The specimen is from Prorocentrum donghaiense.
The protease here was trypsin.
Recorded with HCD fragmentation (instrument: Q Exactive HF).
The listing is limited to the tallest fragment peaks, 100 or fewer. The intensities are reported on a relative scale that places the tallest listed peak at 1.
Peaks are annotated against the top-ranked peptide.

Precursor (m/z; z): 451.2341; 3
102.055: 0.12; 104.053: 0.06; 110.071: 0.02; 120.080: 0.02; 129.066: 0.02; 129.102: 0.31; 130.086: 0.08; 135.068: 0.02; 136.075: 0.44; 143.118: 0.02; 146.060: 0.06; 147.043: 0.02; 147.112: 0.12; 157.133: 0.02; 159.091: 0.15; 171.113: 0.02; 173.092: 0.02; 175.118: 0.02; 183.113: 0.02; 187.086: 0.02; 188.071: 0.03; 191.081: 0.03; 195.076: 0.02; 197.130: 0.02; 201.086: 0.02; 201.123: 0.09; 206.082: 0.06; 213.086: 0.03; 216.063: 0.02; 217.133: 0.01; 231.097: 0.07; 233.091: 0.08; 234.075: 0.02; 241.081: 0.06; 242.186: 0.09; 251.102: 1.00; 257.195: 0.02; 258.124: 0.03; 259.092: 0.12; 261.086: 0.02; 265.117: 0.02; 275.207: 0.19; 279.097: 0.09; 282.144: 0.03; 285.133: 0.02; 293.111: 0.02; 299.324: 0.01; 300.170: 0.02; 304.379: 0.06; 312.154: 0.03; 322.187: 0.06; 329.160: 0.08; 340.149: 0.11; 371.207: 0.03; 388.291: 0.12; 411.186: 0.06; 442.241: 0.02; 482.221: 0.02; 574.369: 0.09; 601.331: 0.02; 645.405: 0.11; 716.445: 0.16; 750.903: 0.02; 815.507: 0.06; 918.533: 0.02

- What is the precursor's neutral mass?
  Multiplying (m/z − 1.00728) by 3 gives a neutral mass of 1350.680 Da.

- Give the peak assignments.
  147.112  y1
275.207  y2
388.291  y3
574.369  y4
645.405  y5
716.445  y6
815.507  y7
279.097  b2
129.102  y1-H2O
130.086  y1-NH3
257.195  y2-H2O
261.086  b2-H2O
251.102  a2
143.118  internal VA-CO
171.113  internal VA
231.097  internal EE-CO
241.081  internal EE-H2O
242.186  internal LK
258.124  internal AW
259.092  internal EE
265.117  internal YE-CO
293.111  internal YE
300.170  internal WL
329.160  internal AAW
371.207  internal AWL
442.241  internal AAWL
102.055  imm E
136.075  imm Y
159.091  imm W

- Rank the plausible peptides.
  DYEEVAAWLKK [near certain, 99%]

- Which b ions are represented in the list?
  b2.

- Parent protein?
  Histidine kinase/HSP90-like ATPase domain-containing protein (PCOR1329_LOCUS72176, A0ABN9X1L7, Prorocentrum cordatum), residues 1080 to 1090; number of other genes with the same peptide: 1.

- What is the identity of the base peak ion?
  That peak, m/z 251.102, is a2: the first 2 residues (DY), charge 1+, minus CO.

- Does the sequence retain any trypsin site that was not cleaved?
  Total missed: 1 (after K10).